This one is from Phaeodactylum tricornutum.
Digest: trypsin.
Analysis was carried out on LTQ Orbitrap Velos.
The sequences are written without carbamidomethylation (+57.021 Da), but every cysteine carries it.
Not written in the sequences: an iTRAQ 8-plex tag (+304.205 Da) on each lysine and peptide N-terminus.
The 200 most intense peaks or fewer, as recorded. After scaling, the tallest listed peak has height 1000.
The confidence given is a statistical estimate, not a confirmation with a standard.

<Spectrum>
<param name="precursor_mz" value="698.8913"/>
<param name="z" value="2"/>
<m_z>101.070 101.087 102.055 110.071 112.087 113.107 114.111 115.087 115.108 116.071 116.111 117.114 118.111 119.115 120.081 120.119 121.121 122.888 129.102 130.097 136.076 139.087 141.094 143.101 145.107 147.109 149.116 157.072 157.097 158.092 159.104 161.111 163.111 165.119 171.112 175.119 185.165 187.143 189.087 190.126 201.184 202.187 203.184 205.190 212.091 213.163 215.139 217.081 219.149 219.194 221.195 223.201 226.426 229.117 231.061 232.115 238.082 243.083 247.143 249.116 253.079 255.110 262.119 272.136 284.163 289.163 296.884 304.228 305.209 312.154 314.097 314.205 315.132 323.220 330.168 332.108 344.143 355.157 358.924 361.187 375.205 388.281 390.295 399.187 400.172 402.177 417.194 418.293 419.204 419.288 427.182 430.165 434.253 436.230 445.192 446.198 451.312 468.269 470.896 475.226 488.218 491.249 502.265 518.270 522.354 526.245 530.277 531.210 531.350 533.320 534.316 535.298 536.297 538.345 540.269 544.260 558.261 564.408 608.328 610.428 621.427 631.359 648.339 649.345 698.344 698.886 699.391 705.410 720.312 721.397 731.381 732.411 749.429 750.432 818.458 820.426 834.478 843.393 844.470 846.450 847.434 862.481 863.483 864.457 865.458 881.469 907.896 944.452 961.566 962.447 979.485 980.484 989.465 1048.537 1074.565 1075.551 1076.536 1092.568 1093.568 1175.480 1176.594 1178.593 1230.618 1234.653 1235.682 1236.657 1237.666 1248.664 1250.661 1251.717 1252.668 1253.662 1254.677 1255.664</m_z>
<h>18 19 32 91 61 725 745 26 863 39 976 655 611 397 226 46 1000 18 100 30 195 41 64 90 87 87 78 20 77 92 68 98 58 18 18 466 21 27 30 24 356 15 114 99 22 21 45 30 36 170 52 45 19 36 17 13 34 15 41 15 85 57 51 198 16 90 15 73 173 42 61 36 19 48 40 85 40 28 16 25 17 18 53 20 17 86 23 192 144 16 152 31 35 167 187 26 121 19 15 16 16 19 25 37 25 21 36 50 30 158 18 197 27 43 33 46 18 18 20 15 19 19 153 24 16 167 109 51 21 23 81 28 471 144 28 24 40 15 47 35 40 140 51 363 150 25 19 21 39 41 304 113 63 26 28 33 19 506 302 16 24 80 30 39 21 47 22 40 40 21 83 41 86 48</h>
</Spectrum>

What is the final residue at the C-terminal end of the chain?
Arginine (R)

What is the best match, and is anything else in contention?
{"IDDTIVFNR": "99%"}

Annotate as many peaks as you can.
immonium R-NH3: 112.087
reporter: 113.107
reporter: 114.111
reporter: 115.108
reporter: 116.111
reporter: 117.114
reporter: 118.111
reporter: 119.115
reporter: 120.119
reporter: 121.121
y1-NH3: 158.092
y1: 175.119
y2-NH3: 272.136
y2: 289.163
int DTI-H2O: 312.154
int DDT-H2O: 314.097
int TIV: 314.205
int DTI: 330.168
int DDT: 332.108
int VFN: 361.187
b1: 418.293
y3-NH3: 419.204
y3: 436.230
int DDTI: 445.192
int DDTI isotope: 446.198
y4-NH3: 518.270
b2: 533.320
y4: 535.298
y4 isotope: 536.297
y5-NH3: 631.359
parent++: 698.886
parent++ isotope: 699.391
b4-H2O: 731.381
y6-NH3: 732.411
y6: 749.429
y6 isotope: 750.432
b5-H2O: 844.470
y7-H2O: 846.450
y7-NH3: 847.434
b5: 862.481
b5 isotope: 863.483
y7: 864.457
y7 isotope: 865.458
y8-NH3: 962.447
y8: 979.485
y8 isotope: 980.484

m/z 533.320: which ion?
The ion b2 gives the peak at m/z 533.320; it corresponds to the first 2 residues (ID), charge 1+.

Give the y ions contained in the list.
y1, y2, y3, y4, y6, y7 and y8.

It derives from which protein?
Uncharacterized protein (PHATRDRAFT_26173, B7FUC8), residues 614 to 622.